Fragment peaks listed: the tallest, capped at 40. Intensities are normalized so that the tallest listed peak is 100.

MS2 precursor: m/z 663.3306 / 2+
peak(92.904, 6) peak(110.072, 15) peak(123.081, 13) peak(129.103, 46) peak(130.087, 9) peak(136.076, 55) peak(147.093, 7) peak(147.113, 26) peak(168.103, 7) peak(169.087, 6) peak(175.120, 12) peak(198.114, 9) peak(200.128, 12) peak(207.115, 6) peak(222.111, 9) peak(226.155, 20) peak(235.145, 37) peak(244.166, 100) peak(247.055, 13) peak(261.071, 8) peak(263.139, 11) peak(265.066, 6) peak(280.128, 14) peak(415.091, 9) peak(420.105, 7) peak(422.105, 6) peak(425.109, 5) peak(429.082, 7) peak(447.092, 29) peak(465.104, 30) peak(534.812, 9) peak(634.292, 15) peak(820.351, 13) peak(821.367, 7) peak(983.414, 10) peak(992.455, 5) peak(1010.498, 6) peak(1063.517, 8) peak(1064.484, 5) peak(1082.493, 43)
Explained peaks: 244.166: y2, 136.076: Y immonium, 129.103: y1-H2O, 1082.493: b9, 235.145: a2, 147.113: y1, 226.155: y2-H2O, 263.139: b2, 130.087: y1-NH3, 1063.517: y9, 1064.484: b9-H2O
Rank 1: VYADAYRQDPK
Probability correct: 0.90
Chemical formula: C59H88N16O19
Theoretical neutral mass: 1324.6412 Da
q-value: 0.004
Source protein: Protein HflC (hflC, A0A0K2GHW4)
Position in protein: 240-250
Organism: Nitrospira moscoviensis
Observed mass: 1324.647 Da
Stretches of unproven order: V1-Y2, A3-D9

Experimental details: Species: Nitrospira moscoviensis. Recorded for this sample: strain: M-1; genome: NZ_CP011801.1; material: cells; medium: NOB mineral salts medium with nitrite; setting: membrane bioreactor, steady state; extract: membrane protein fraction (DDM solubilised). Enzyme: trypsin. Acquired on Q Exactive.